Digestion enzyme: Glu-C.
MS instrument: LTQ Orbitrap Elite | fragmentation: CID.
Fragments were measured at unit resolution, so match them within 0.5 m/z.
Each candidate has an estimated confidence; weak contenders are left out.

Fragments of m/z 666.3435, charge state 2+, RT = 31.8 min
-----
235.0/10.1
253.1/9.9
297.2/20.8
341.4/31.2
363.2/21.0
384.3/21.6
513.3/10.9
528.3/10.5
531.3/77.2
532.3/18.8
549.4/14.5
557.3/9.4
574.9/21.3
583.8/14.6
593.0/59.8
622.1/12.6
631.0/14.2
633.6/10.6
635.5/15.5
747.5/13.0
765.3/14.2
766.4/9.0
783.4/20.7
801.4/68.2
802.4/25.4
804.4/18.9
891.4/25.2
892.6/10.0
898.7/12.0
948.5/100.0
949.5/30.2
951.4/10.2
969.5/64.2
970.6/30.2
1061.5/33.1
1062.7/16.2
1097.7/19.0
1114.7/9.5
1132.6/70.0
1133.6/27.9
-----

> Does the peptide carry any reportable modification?
None to report.

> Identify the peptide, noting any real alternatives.
AKAIGSGSEPAKSE
Chance of being right: 99%

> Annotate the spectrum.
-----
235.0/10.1 y2
253.1/9.9 b3-H2O
297.2/20.8 n/a
341.4/31.2 n/a
363.2/21.0 y3
384.3/21.6 b4
513.3/10.9 y5-H2O
528.3/10.5 b6
531.3/77.2 y5
532.3/18.8 y5 iso1
549.4/14.5 b12++
557.3/9.4 n/a
574.9/21.3 n/a
583.8/14.6 n/a
593.0/59.8 b13++
622.1/12.6 n/a
631.0/14.2 y13++
633.6/10.6 n/a
635.5/15.5 n/a
747.5/13.0 y7
765.3/14.2 n/a
766.4/9.0 n/a
783.4/20.7 b9-H2O
801.4/68.2 b9
802.4/25.4 b9 iso1
804.4/18.9 y8
891.4/25.2 y9
892.6/10.0 y9 iso1
898.7/12.0 n/a
948.5/100.0 y10
949.5/30.2 y10 iso1
951.4/10.2 b11-H2O
969.5/64.2 b11
970.6/30.2 b11 iso1
1061.5/33.1 y11
1062.7/16.2 n/a
1097.7/19.0 b12
1114.7/9.5 n/a
1132.6/70.0 y12
1133.6/27.9 y12 iso1
-----

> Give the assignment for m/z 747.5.
The peak at m/z 747.5 belongs to y7, i.e. the last 7 residues (SEPAKSE), charge 1+.

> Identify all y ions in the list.
y2, y3, y5, y7, y8, y9, y10, y11, y12 and y13.

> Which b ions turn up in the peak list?
b4, b6, b9, b11, b12 and b13.